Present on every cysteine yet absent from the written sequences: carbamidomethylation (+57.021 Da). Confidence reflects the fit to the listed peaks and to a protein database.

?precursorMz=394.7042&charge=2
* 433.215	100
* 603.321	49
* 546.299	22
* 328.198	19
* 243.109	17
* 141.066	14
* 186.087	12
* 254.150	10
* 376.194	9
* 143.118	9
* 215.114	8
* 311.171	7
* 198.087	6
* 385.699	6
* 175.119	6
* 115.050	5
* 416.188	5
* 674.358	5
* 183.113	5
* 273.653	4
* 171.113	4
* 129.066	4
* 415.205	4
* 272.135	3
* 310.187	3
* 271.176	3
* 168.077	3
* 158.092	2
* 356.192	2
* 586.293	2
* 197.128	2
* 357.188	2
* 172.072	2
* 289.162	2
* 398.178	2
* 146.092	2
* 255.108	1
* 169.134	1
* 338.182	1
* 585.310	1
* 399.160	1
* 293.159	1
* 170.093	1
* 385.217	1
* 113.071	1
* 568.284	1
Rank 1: GGAGLGSNR
Confidence: 99%
Other possibilities: nothing close
Elemental formula: C30H53N13O12
Calculated mass: 787.3937 Da
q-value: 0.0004
Source protein: Tuftelin-interacting protein TIP39, contains G-patch domain (A0A0F7SWP4)
Residues: 72-80
Residues the ladder does not order: none
Marked peaks: b2+ (115.050), internal GA (129.066), internal GL-CO (143.118), a3+ (158.092), b3-H2O+ (168.077), internal GL (171.113), y1+ (175.119), b3+ (186.087), a4+ (215.114), b4+ (243.109), y2-NH3+ (272.135), y5++ (273.653), y2+ (289.162), y6-H2O++ (293.159), a5+ (328.198), b5-H2O+ (338.182), b5+ (356.192), y8-H2O++ (357.188), y3+ (376.194), p-H2O++ (385.699), y4-H2O+ (415.205), y4-NH3+ (416.188), y4+ (433.215), y5+ (546.299), y6-H2O+ (585.310), y6-NH3+ (586.293), y6+ (603.321), y7+ (674.358)

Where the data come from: The sample derives from Phaffia rhodozyma. The proteins underwent trypsin digestion. Fragmentation by HCD; spectra measured on Q Exactive HF-X.